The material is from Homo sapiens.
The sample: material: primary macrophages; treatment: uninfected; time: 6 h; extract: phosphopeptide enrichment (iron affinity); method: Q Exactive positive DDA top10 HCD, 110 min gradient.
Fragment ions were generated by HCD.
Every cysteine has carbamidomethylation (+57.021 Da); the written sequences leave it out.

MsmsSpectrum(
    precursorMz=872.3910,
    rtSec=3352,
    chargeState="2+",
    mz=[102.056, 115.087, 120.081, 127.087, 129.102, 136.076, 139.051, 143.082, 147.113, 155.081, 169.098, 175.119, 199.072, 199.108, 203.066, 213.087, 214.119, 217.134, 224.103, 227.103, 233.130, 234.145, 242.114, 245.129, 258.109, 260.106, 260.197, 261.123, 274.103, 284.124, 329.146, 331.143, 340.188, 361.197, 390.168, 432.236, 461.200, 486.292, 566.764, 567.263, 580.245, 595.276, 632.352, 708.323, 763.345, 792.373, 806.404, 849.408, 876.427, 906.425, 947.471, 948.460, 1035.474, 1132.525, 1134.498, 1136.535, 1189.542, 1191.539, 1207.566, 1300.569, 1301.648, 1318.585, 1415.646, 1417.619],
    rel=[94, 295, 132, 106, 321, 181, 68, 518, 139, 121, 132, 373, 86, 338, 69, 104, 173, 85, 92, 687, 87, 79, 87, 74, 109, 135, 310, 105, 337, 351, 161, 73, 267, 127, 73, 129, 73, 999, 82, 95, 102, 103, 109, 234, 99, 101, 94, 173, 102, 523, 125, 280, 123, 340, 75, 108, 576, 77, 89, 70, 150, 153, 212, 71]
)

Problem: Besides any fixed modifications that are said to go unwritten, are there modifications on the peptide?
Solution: No, there is none to report.

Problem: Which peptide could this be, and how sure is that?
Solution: AAADPEGPEGGCSLAWR
Probability correct: 0.99
Other possibilities: none found

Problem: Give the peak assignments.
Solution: y1 = 175.12; y2 = 361.20; y3 = 432.24; y5 = 632.35; y7 = 849.41; y8 = 906.43; y9 = 1035.47; y10 = 1132.53; y10++ = 566.76; y11 = 1189.54; y11++ = 595.28; y12 = 1318.59; y13 = 1415.65; y13++ = 708.32; b2 = 143.08; b3 = 214.12; b4 = 329.15; y12-H2O = 1300.57; a2 = 115.09; internal-AAD = 258.11; internal-ADP = 284.12; imm E = 102.06; y10++ iso1 = 567.26

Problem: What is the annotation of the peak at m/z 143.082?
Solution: The ion observed at m/z 143.082 is b2. It represents the first 2 residues (AA), charge 1+.